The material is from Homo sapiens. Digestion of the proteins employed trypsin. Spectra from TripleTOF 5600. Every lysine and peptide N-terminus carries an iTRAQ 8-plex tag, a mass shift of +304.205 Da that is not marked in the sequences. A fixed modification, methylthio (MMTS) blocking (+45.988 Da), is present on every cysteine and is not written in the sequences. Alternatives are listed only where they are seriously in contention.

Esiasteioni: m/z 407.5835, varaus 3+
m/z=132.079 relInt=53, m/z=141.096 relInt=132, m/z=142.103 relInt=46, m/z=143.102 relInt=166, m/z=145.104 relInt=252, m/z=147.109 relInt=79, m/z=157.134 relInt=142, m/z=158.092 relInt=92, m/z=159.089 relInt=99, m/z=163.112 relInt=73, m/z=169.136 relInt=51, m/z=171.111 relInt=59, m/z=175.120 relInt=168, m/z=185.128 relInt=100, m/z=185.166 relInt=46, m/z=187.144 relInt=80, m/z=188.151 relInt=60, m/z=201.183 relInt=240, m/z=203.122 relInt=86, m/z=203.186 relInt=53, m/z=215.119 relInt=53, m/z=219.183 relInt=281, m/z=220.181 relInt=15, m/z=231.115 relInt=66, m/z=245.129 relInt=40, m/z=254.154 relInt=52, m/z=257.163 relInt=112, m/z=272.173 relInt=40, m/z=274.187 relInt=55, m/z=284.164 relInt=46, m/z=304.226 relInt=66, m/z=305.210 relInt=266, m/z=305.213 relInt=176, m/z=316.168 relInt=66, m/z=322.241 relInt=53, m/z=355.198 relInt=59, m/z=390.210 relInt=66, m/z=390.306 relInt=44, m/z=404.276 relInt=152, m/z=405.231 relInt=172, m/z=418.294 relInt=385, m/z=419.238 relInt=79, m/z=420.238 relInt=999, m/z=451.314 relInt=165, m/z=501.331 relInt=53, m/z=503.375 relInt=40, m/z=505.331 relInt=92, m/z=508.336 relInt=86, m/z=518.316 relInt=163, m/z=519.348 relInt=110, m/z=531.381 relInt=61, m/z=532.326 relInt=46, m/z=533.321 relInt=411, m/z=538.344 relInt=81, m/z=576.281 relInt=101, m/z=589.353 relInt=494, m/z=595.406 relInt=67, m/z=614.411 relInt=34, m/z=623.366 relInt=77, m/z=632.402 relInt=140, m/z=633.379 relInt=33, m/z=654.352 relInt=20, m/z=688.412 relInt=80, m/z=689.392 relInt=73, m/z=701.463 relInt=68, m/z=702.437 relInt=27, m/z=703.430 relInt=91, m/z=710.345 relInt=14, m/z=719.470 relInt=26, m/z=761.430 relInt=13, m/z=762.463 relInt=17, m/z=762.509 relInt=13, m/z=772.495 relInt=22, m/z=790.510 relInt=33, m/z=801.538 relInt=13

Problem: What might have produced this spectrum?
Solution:
- DIVALMVR	99%

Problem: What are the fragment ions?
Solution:
- y1-NH3, 158.092
- y1, 175.120
- y3 2+, 203.122
- y2-NH3, 257.163
- y2, 274.187
- whole tag, 305.213
- ALM internal, 316.168
- y3, 405.231
- b1, 420.238
- a2, 505.331
- y4, 518.316
- b2, 533.321
- y5, 589.353
- b3, 632.402
- y6, 688.412
- b4, 703.430

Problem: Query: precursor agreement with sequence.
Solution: Calc. m/z 407.5828, error +1.7 ppm.

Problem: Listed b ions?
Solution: b1, b2, b3 and b4.

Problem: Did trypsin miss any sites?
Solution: No, none.